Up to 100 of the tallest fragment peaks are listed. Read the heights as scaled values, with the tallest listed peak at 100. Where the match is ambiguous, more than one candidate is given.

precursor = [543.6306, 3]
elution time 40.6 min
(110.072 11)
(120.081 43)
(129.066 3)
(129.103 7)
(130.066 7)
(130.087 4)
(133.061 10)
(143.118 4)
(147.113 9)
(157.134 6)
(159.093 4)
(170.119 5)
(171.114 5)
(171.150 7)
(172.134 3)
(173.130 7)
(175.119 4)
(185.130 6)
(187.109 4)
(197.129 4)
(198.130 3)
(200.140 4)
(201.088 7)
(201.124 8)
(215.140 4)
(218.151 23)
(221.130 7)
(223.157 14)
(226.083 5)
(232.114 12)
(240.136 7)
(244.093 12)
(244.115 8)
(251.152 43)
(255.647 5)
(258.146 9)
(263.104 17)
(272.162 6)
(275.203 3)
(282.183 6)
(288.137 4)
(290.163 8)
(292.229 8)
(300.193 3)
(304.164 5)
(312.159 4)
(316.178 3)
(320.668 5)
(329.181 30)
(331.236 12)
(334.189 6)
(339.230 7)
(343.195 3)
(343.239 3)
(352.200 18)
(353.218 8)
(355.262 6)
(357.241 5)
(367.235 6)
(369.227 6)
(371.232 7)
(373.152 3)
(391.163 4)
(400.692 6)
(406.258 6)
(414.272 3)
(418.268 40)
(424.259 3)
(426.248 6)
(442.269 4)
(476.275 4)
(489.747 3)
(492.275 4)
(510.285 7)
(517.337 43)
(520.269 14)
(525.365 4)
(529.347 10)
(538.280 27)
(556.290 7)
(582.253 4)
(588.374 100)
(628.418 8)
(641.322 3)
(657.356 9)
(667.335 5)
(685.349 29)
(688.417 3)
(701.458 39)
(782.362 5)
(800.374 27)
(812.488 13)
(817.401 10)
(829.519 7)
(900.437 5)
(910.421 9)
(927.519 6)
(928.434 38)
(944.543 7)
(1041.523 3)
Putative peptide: HLTWFDQLAVSLAK
How sure: near certain, 99%
Next best: none
Modified residues: none
Mass error: -1.4 ppm
Bond coverage: 12 of 13
Order not fixed by the main ion series: H1-L2
Fragment matches: [(147.113, "y_1 +K"), (218.151, "y_2 +A"), (331.236, "y_3 +L"), (418.268, "y_4 +S"), (517.337, "y_5 +V"), (588.374, "y_6 +A"), (701.458, "y_7 +L"), (829.519, "y_8 +Q"), (944.543, "y_9 +D"), (251.152, "b_2 +HL"), (352.200, "b_3 +T"), (538.280, "b_4 +W"), (685.349, "b_5 +F"), (800.374, "b_6 +D"), (400.692, "b_6++"), (928.434, "b_7 +Q"), (1041.523, "b_8 +L"), (129.103, "y_1-H2O"), (130.087, "y_1-NH3"), (200.140, "y_2-H2O"), (201.124, "y_2-NH3"), (812.488, "y_8-NH3"), (406.258, "y_8-H2O++"), (927.519, "y_9-NH3"), (334.189, "b_3-H2O"), (520.269, "b_4-H2O"), (667.335, "b_5-H2O"), (782.362, "b_6-H2O"), (910.421, "b_7-H2O"), (641.322, "b_11-NH3++"), (223.157, "a_2"), (510.285, "a_4"), (657.356, "a_5"), (900.437, "a_7"), (143.118, "internal AV-CO"), (157.134, "internal LA-CO"), (171.114, "internal AV"), (185.130, "internal LA"), (187.109, "internal VS"), (197.129, "internal LT-H2O"), (215.140, "internal LT"), (240.136, "internal AVS-H2O"), (244.093, "internal DQ"), (258.146, "internal AVS"), (263.104, "internal FD"), (272.162, "internal SLA"), (282.183, "internal VSL-H2O"), (288.137, "internal TW"), (300.193, "internal VSL"), (371.232, "internal LAVS"), (391.163, "internal FDQ"), (110.072, "Imm-H"), (120.081, "Imm-F"), (159.093, "Imm-W")]

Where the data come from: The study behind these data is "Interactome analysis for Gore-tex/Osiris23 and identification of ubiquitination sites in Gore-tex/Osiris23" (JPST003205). Species sampled: Drosophila melanogaster. Sample conditions: strain: Schneider 2 (S2) cells; material: cultured cells; medium: Sf-900II serum-free medium. Protease: trypsin.